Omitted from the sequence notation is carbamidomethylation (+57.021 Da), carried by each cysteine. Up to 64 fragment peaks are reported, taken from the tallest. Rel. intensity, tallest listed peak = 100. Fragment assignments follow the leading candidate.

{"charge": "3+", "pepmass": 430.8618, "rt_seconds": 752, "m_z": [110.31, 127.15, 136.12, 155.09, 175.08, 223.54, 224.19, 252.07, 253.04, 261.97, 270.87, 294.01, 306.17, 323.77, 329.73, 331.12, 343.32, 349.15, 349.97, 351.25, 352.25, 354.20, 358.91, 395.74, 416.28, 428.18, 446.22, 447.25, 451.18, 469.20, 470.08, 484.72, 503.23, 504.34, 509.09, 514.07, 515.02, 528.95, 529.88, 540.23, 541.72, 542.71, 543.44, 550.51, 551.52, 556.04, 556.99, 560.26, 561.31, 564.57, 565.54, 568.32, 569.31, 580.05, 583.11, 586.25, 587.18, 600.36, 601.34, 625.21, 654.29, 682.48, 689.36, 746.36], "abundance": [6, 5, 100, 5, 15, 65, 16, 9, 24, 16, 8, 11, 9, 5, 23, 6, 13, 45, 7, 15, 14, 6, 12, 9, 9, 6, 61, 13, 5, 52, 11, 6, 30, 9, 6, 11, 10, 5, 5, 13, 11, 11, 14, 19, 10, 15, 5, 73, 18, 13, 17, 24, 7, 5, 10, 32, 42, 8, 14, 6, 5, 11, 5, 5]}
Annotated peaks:
ion	m/z
y1	175.08
y3	349.15
y4	446.22
y4++	223.54
y5	503.23
y5++	252.07
y6	560.26
b3	354.20
b5	568.32
y3-H2O	331.12
y4-H2O	428.18
b4-H2O	451.18
a5	540.23
b4 or y9++	469.20
imm Y	136.12
y4 isotope	447.25
y5 isotope	504.34
y6 isotope	561.31
b5 isotope	569.31
Proposed peptide: SEHDVYGGPSSR (near certain)
PTMs: none
Chemical formula: C53H79N17O21
Calculated mass: 1289.5636 Da
Mass error: -0.1 ppm
Matched intensity: 52%
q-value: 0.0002

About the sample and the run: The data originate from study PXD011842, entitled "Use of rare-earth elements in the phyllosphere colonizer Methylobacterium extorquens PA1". The sample analysed here came from Methylorubrum extorquens PA1. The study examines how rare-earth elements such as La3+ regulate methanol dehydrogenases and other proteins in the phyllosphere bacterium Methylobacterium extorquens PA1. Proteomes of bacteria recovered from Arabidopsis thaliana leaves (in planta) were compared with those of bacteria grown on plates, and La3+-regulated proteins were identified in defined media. Sample conditions: strain: PA1; material: bacterial cells. Enzyme used for proteolysis: trypsin. Peptides were fragmented with HCD and the spectra were recorded on Orbitrap Fusion. Fragment masses are of low resolution, good to about 0.5 m/z.